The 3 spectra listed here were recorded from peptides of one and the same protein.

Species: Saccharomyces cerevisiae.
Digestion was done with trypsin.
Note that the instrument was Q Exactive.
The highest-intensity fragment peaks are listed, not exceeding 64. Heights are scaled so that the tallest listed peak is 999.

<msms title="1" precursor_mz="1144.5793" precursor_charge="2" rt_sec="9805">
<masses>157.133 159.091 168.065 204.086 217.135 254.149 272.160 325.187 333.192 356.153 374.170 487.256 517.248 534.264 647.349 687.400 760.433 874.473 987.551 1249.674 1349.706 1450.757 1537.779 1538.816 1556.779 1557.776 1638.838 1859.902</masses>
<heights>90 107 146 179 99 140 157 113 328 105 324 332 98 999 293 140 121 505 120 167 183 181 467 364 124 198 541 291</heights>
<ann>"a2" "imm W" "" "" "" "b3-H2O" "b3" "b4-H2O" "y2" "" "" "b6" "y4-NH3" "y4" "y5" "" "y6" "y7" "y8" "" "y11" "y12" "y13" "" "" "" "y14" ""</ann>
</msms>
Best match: ALSASGYTSTTNFLNLISNWK
How sure: very high, 99%
Could also be: none close

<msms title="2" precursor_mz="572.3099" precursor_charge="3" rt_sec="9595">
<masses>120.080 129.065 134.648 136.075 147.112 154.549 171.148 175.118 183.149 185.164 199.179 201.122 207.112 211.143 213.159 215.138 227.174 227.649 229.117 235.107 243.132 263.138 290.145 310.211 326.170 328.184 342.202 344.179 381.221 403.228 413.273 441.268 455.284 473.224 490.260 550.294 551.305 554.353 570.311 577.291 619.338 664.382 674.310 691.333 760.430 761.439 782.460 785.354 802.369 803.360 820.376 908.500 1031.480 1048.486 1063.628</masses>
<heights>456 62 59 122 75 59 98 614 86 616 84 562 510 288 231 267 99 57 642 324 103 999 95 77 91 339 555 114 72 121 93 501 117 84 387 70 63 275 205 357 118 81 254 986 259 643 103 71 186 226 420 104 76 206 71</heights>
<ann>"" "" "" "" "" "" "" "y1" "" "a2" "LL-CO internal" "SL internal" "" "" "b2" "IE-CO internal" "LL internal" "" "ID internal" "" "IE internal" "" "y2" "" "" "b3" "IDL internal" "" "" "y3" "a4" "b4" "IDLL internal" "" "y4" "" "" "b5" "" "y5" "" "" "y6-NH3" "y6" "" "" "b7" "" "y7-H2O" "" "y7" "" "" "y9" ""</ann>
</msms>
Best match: VIDLLLDIENSSLDR
How sure: very high, 99%
Could also be: none close

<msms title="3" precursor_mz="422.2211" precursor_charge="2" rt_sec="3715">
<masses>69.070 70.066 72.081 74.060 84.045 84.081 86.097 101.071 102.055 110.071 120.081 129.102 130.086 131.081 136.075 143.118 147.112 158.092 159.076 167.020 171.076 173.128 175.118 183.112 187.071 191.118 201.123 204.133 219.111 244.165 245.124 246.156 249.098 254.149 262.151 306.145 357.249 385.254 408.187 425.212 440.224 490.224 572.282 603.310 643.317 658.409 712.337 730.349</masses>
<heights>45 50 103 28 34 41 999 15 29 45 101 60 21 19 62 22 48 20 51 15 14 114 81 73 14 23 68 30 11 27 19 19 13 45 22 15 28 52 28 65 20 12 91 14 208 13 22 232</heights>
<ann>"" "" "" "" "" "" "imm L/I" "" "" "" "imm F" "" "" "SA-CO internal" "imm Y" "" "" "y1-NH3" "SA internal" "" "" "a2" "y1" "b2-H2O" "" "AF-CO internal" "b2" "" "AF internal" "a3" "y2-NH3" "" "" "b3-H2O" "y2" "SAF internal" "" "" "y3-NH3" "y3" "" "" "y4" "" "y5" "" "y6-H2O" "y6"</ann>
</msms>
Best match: ISAFYSR
How sure: very high, 99%
Could also be: none close

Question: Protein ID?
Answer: Alanine/arginine aminopeptidase (AAP1, P37898).

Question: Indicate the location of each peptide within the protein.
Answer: VIDLLLDIENSSLDR (276-290), ALSASGYTSTTNFLNLISNWK (561-581), ISAFYSR (808-814).

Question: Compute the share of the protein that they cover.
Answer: Of 856 residues, they cover 43 (5%).